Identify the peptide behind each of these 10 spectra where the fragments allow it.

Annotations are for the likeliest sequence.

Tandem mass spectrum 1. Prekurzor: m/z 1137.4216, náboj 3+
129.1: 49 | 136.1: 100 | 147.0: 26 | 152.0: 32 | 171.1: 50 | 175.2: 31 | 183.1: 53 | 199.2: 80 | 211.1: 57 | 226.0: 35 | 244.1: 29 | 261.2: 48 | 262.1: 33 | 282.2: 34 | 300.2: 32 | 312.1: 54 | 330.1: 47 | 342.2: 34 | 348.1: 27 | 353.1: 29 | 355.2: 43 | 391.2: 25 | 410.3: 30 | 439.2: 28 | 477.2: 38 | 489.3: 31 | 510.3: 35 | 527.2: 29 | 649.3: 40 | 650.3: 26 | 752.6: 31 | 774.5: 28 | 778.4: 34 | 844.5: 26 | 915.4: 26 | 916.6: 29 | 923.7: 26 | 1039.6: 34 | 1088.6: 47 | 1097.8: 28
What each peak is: nothing assigned
Top candidate: unidentified

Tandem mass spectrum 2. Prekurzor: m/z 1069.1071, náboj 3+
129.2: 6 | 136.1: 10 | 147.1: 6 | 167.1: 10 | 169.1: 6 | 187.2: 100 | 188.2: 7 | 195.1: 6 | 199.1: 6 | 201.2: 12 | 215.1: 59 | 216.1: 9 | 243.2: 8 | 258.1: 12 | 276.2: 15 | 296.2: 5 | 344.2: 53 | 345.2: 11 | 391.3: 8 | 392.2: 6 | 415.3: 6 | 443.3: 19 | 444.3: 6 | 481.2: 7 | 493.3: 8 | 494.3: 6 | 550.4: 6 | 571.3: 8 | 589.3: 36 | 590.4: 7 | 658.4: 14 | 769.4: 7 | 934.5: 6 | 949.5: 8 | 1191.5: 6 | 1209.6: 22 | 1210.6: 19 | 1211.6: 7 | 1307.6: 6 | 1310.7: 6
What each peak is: nothing assigned
Top candidate: no confident match

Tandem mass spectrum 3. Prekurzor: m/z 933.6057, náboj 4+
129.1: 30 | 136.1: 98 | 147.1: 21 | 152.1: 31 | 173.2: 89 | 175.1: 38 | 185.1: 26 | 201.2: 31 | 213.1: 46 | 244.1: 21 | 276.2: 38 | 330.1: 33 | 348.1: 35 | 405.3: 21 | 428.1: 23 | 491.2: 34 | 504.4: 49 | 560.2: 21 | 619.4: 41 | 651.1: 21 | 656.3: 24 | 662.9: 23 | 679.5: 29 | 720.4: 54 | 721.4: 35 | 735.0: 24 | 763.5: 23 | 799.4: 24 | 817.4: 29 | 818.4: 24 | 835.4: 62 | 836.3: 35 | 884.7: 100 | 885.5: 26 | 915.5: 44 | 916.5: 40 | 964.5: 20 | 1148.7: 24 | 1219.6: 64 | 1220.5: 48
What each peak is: nothing assigned
Top candidate: no confident match

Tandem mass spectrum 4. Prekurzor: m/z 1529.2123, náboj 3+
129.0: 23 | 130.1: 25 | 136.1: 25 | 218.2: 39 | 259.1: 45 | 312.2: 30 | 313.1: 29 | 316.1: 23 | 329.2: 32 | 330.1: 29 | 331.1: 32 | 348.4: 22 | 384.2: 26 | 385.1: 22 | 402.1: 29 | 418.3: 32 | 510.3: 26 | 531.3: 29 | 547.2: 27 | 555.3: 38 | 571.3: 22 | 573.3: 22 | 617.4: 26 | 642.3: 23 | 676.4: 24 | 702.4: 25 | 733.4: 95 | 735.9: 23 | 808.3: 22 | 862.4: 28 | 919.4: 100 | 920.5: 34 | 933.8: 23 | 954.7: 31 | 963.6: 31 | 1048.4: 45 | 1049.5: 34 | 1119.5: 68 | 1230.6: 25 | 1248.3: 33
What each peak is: nothing assigned
Top candidate: unknown

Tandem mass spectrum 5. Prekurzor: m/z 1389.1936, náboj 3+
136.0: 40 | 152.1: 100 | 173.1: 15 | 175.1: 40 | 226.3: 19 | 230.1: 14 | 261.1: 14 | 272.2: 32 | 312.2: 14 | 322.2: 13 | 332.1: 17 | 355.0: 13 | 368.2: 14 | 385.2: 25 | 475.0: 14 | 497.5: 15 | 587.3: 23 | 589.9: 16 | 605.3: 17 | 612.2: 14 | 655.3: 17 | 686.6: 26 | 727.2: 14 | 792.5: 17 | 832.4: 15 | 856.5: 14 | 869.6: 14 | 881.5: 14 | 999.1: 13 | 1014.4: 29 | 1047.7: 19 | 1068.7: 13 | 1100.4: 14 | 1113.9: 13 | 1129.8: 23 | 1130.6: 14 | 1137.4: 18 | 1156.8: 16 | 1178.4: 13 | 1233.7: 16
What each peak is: nothing assigned
Top candidate: no confident match

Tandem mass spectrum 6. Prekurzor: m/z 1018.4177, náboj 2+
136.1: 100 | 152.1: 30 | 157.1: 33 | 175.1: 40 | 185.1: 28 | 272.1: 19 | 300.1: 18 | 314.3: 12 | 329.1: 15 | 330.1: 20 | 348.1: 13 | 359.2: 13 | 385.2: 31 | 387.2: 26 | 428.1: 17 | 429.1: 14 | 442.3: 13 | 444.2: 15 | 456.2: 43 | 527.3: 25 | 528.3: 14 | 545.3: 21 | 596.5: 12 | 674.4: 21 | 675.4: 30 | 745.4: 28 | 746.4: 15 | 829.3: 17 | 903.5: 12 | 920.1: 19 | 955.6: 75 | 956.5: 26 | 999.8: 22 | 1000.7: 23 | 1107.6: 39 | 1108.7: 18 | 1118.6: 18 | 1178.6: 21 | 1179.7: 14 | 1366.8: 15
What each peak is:
m/z 157.1: a2
m/z 175.1: y1
m/z 185.1: b2
m/z 272.1: b3
m/z 359.2: a4
m/z 387.2: b4
m/z 456.2: b5-H3PO4
m/z 527.3: y4-H2O
m/z 545.3: y4
m/z 674.4: y5
m/z 745.4: y6
m/z 746.4: y6+i
m/z 955.6: y8
m/z 956.5: y8+i
m/z 1118.6: y9-H2O
Top candidate: SPSDS(ph)STAST(ph)PIAEQIER (0.25); or SPSDSST(ph)AST(ph)PIAEQIER (0.20); or SPSDSS(ph)TAST(ph)PIAEQIER (0.15); or SPSDSSTAS(ph)T(ph)PIAEQIER (0.15)

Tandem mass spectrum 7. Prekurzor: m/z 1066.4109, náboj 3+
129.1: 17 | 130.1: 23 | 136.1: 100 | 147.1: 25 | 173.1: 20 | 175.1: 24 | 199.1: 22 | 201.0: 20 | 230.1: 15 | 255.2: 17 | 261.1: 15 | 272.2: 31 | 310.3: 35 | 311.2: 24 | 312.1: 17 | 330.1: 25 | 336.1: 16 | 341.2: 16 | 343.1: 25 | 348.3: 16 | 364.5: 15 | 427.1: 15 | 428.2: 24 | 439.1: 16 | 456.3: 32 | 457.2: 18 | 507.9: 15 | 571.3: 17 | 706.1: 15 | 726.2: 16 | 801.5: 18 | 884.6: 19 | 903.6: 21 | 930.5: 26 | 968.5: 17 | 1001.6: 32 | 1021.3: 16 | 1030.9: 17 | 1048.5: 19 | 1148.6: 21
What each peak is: nothing assigned
Top candidate: none found

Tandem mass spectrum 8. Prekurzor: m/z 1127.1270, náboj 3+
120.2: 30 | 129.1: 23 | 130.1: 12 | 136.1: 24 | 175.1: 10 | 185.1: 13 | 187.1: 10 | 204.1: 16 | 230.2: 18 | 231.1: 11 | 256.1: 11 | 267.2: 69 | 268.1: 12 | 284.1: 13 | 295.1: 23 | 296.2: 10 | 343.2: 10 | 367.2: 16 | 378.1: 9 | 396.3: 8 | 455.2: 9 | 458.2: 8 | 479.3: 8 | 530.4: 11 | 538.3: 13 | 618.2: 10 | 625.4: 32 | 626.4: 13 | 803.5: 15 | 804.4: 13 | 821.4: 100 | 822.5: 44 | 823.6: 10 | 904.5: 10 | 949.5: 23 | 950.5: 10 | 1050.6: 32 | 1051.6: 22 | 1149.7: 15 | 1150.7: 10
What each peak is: nothing assigned
Top candidate: unassigned

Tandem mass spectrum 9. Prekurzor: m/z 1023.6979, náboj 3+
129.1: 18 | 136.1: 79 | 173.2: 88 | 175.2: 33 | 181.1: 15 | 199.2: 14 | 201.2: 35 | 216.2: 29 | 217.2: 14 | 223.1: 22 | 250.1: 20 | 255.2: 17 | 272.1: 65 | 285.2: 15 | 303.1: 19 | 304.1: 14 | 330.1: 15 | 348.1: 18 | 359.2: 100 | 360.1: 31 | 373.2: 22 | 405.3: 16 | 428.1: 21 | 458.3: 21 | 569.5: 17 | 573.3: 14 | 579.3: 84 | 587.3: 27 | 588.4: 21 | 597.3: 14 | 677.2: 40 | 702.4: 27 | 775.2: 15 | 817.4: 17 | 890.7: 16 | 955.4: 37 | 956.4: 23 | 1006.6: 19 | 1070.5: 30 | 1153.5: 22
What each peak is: nothing assigned
Top candidate: no reliable match

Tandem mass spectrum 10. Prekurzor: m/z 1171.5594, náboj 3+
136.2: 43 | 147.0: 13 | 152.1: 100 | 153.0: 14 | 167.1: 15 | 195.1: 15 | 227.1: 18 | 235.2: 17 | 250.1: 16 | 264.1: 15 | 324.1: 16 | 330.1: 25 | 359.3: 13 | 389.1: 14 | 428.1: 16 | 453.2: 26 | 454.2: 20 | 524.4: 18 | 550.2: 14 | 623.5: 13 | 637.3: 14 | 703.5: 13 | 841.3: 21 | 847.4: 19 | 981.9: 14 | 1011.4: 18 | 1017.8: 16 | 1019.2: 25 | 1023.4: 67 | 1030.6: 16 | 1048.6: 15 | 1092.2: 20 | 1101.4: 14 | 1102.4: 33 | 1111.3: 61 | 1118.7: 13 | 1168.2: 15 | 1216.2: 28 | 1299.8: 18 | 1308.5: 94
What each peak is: nothing assigned
Top candidate: not identified

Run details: The sample under study is from Mus musculus. Which instrument? Orbitrap Fusion Lumos. Fragment masses are of low resolution, good to about 0.5 m/z.